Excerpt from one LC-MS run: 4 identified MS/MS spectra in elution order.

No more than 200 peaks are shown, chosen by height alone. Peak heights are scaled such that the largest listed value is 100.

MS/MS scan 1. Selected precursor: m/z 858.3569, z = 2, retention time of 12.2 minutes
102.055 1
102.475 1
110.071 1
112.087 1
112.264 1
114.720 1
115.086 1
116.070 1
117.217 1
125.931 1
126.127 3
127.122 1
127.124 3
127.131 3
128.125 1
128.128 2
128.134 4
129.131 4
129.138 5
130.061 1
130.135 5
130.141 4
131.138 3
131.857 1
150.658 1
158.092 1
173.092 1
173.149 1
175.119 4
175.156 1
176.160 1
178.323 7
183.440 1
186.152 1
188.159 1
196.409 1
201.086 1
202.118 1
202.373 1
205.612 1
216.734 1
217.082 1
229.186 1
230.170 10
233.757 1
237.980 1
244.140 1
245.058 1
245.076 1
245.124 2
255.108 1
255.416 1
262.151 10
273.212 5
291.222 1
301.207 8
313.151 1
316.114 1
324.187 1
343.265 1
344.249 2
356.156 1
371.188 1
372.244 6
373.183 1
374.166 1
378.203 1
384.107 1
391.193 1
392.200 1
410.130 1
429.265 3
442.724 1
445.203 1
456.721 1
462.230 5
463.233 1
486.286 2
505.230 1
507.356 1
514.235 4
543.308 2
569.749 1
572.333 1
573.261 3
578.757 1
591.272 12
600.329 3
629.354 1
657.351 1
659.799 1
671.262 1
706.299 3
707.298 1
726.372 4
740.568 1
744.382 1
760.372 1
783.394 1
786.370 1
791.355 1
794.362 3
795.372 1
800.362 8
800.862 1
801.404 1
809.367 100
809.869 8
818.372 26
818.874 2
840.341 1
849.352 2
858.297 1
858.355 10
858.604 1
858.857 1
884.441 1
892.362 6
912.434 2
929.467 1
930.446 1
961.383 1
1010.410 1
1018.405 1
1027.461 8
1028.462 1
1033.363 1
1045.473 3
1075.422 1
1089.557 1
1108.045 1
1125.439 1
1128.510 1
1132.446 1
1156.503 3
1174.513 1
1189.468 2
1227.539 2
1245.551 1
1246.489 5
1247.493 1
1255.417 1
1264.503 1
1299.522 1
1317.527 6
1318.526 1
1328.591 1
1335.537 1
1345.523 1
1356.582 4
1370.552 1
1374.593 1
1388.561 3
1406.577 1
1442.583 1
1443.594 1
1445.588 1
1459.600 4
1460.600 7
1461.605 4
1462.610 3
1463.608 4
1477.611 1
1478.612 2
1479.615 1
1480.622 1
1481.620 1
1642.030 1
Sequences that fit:
* (tmt)-AAGGGGGSGEDEAQ(deam)S(ph)R | 90%
Formula: C60[13C]4H104N20[15N]O32P
Fragment matches:
102.055,Imm-E
112.087,Imm-R-NH3
126.127,tag reporter
127.122,tag reporter
127.124,tag reporter
127.131,tag reporter
128.125,tag reporter
128.128,tag reporter
128.134,tag reporter
129.131,tag reporter
129.138,tag reporter
130.135,tag reporter
130.141,tag reporter
131.138,tag reporter
158.092,y1-NH3
173.092,EA-CO internal
175.119,y1
201.086,EA internal
217.082,ED-CO internal
230.170,cleaved tag
244.140,y2-H3PO4
245.076,ED internal
273.212,a1
301.207,b1
316.114,DEA internal
344.249,a2
372.244,b2
373.183,y3-H3PO4
429.265,b3
486.286,b4
543.308,b5
572.333,a6
573.261,y5-H3PO4
600.329,b6
629.354,a7
657.351,b7
726.372,b8-H2O
744.382,b8
783.394,b9-H2O
801.404,b9
809.367,p-H3PO4++
809.869,p-H3PO4++ 13C
849.352,p-H2O++
858.355,p++
858.857,p++ 13C
912.434,b10-H2O
930.446,b10
961.383,y9-H3PO4
1018.405,y10-H3PO4
1027.461,b11-H2O
1028.462,b11-H2O 13C
1045.473,b11
1075.422,y11-H3PO4
1132.446,y12-H3PO4
1156.503,b12-H2O
1174.513,b12
1189.468,y13-H3PO4
1227.539,b13-H2O
1245.551,b13
1246.489,y14-H3PO4
1247.493,y14-H3PO4 13C
1317.527,y15-H3PO4
1318.526,y15-H3PO4 13C
1356.582,b14-H2O
1374.593,b14

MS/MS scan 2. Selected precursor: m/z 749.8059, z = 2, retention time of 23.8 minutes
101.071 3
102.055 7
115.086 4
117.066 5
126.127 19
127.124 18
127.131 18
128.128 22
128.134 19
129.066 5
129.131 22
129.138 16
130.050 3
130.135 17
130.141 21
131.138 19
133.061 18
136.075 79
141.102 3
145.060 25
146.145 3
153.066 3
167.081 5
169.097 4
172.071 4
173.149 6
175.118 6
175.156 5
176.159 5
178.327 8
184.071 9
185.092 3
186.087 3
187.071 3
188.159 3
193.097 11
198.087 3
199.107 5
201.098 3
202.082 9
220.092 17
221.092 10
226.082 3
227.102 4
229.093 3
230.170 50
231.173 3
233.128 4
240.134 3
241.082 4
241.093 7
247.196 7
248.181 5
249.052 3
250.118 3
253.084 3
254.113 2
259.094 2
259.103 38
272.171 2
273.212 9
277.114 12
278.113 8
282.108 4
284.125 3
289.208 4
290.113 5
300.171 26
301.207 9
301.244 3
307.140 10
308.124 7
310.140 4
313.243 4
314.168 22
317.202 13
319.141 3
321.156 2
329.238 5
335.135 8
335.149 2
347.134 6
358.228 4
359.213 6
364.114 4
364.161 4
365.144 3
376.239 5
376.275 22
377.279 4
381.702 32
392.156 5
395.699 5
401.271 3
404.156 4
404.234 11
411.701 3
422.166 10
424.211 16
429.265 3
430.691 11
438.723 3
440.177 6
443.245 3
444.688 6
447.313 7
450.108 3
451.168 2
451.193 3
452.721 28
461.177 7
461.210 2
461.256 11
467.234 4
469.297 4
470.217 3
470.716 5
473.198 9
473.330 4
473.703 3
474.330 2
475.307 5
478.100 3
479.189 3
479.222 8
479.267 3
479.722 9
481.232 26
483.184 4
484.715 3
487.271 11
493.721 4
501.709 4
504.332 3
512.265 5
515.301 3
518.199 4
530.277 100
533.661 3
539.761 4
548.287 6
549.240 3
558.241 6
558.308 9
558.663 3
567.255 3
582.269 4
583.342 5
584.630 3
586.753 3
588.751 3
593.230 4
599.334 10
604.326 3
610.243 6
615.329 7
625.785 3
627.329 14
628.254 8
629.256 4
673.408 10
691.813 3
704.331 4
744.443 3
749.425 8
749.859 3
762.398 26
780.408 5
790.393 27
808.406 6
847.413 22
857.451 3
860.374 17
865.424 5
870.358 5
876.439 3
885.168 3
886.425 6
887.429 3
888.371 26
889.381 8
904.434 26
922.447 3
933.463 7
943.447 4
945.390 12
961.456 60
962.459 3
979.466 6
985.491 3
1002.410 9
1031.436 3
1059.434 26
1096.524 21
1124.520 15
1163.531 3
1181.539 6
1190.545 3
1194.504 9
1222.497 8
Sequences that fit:
* (tmt)-SSGS(ph)PYGGGYGSGG | 99%
Formula: C57[13C]4H89N15[15N]O26P; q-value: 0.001
Fragment matches:
117.066,SG-CO internal
126.127,tag reporter
127.124,tag reporter
127.131,tag reporter
128.128,tag reporter
128.134,tag reporter
129.131,tag reporter
129.138,tag reporter
130.135,tag reporter
130.141,tag reporter
131.138,tag reporter
133.061,y2
136.075,Imm-Y
145.060,SG internal
172.071,GGG internal
193.097,YG-CO internal
202.082,y3-H2O
220.092,y3
221.092,YG internal
230.170,cleaved tag
231.173,cleaved tag 13C
259.103,y4-H2O
277.114,y4
278.113,YGG internal
289.208,a1
290.113,YGS-H2O internal
308.124,YGS internal
317.202,b1
335.135,YGGG internal
365.144,GYGS internal
376.239,a2
404.234,b2
422.166,y5-H2O
440.177,y5
443.245,b3-H2O
461.256,b3
479.189,y6-H2O
530.277,b4-H3PO4
593.230,y8-H2O
610.243,b4-H2O
627.329,b5-H3PO4
628.254,b4
629.256,b4 13C
790.393,b6-H3PO4
847.413,b7-H3PO4
860.374,a6
870.358,b6-H2O
888.371,b6
889.381,b6 13C
904.434,b8-H3PO4
945.390,b7
961.456,b9-H3PO4
962.459,b9-H3PO4 13C
1002.410,b8
1031.436,a9
1059.434,b9
1124.520,b10-H3PO4
1181.539,b11-H3PO4
1194.504,a10
1222.497,b10

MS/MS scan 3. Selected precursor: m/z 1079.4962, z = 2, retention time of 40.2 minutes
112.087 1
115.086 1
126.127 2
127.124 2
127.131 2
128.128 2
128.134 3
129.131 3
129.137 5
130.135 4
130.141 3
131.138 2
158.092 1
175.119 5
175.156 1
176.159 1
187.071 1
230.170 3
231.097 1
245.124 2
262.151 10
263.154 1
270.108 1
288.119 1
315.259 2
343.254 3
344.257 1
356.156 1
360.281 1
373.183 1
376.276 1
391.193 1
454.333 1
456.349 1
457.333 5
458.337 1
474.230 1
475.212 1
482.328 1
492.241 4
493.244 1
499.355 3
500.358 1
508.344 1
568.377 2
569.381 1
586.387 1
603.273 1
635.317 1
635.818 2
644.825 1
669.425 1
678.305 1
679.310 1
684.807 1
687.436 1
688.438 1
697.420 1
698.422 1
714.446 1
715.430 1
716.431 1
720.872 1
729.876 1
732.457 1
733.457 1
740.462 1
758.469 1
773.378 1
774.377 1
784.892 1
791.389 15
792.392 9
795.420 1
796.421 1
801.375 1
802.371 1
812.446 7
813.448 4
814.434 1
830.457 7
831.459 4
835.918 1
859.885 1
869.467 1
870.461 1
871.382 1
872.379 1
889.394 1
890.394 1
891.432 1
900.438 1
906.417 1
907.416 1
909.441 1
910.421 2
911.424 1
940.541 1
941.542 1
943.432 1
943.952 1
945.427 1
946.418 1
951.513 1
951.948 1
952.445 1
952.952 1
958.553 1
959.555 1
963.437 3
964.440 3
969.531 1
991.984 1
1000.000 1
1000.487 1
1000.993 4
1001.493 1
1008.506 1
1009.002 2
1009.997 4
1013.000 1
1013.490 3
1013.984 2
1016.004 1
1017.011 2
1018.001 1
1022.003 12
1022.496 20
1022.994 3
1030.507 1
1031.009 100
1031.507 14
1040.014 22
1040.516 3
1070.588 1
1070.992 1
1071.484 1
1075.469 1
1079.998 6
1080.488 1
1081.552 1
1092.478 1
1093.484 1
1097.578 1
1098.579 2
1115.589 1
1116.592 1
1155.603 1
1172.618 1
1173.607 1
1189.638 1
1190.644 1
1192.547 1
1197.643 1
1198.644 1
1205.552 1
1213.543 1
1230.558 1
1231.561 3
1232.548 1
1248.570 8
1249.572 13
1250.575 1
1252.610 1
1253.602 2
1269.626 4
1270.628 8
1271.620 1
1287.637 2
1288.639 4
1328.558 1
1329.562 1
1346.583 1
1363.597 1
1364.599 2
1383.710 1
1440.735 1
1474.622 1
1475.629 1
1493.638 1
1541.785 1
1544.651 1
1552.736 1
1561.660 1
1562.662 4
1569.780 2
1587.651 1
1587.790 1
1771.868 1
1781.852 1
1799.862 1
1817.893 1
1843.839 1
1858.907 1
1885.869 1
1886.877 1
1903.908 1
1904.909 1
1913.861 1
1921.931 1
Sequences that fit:
* (tmt)-LRSEDGVEGDLGET(ph)Q(deam)SR | 90%
Formula: C81[13C]4H142N24[15N]O38P
Fragment matches:
112.087,Imm-R-NH3
126.127,tag reporter
127.124,tag reporter
127.131,tag reporter
128.128,tag reporter
128.134,tag reporter
129.131,tag reporter
129.137,tag reporter
130.135,tag reporter
130.141,tag reporter
131.138,tag reporter
158.092,y1-NH3
175.119,y1
230.170,cleaved tag
245.124,y2-NH3
262.151,y2
263.154,y2 13C
315.259,a1
343.254,b1
344.257,b1 13C
373.183,y3-H2O
391.193,y3
474.230,y4-H3PO4
482.328,b2-NH3
499.355,b2
500.358,b2 13C
568.377,b3-H2O
569.381,b3-H2O 13C
586.387,b3
603.273,y5-H3PO4
635.317,b10-H2O++
635.818,b10-H2O++ 13C
687.436,a4
697.420,b4-H2O
698.422,b4-H2O 13C
715.430,b4
716.431,b4 13C
773.378,y7-H3PO4
774.377,y7-H3PO4 13C
784.892,b13-H2O++
812.446,b5-H2O
813.448,b5-H2O 13C
830.457,b5
831.459,b5 13C
869.467,b6-H2O
945.427,y9-H3PO4
1030.507,p-H3PO4++
1070.992,p-NH3++
1097.578,b8-H2O
1098.579,b8-H2O 13C
1115.589,b8
1116.592,b8 13C
1172.618,b9
1230.558,y12-H3PO4
1269.626,b10-H2O
1287.637,b10
1474.622,y14-H3PO4
1561.660,y15-H3PO4

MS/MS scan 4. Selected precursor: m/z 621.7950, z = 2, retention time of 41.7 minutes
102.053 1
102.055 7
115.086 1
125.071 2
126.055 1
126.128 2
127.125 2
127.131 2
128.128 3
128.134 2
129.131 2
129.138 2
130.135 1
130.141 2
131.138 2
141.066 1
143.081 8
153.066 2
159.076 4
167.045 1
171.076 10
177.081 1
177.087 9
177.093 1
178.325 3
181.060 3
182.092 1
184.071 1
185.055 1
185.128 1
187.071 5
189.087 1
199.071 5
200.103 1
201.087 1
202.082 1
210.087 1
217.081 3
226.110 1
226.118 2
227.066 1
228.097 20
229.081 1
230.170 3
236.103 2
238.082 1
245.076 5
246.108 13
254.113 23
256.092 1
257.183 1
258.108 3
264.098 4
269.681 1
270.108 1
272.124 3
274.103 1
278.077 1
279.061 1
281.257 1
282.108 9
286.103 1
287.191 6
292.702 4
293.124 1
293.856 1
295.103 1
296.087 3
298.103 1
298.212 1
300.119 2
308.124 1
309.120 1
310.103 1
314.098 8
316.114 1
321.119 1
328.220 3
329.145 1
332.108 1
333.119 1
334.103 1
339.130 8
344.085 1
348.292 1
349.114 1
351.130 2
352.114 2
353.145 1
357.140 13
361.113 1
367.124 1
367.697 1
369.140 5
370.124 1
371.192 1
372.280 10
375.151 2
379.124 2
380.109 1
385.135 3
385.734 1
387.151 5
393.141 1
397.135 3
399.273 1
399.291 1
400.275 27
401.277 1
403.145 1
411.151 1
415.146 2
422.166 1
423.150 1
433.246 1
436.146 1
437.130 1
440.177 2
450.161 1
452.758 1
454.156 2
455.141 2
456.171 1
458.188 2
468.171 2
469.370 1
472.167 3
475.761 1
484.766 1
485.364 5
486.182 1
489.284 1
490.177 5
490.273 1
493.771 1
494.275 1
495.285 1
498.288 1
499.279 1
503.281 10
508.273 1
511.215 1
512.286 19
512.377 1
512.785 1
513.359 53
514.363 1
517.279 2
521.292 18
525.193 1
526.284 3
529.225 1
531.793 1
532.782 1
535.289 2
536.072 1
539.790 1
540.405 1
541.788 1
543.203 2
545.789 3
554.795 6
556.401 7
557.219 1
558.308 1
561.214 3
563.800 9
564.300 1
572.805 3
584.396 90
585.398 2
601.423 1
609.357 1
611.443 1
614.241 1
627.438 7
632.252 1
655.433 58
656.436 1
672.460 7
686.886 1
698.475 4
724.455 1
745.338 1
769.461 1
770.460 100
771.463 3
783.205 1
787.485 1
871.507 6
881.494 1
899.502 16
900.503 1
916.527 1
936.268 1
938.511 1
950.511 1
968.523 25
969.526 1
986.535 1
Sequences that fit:
* (tmt)-GILAADES(ph)TG | 95%
Formula: C46[13C]4H85N11[15N]O22P; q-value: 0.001
Fragment matches:
102.055,Imm-E
115.086,AA-CO internal
126.128,tag reporter
127.125,tag reporter
127.131,tag reporter
128.128,tag reporter
128.134,tag reporter
129.131,tag reporter
129.138,tag reporter
130.135,tag reporter
130.141,tag reporter
131.138,tag reporter
143.081,AA internal
159.076,y2-H2O
177.087,y2
185.128,LA internal
187.071,AD internal
217.081,DE-CO internal
227.066,DE-H2O internal
230.170,cleaved tag
245.076,DE internal
246.108,y3-H3PO4
258.108,AAD internal
287.191,b1
298.103,ADE-H2O internal
298.212,ILA internal
316.114,ADE internal
344.085,y3
371.192,LAAD internal
372.280,a2
375.151,y4-H3PO4
387.151,AADE internal
400.275,b2
401.277,b2 13C
485.364,a3
490.177,y5-H3PO4
513.359,b3
514.363,b3 13C
556.401,a4
561.214,y6-H3PO4
572.805,p-H3PO4++
584.396,b4
585.398,b4 13C
627.438,a5
632.252,y7-H3PO4
655.433,b5
656.436,b5 13C
745.338,y8-H3PO4
770.460,b6
771.463,b6 13C
871.507,a7
881.494,b7-H2O
899.502,b7
900.503,b7 13C
968.523,b8-H3PO4
969.526,b8-H3PO4 13C

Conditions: Species: Mus musculus. Recorded for this sample: strain: C57BL/6J; material: quadriceps muscle; extract: TiO2 phosphopeptide enrichment (acetyl-lysine flow-through); sex: female; mixed groups: young, aged, aged + Corylin, pooled reference. Digestion protease: trypsin. Data acquired on Orbitrap Fusion Lumos.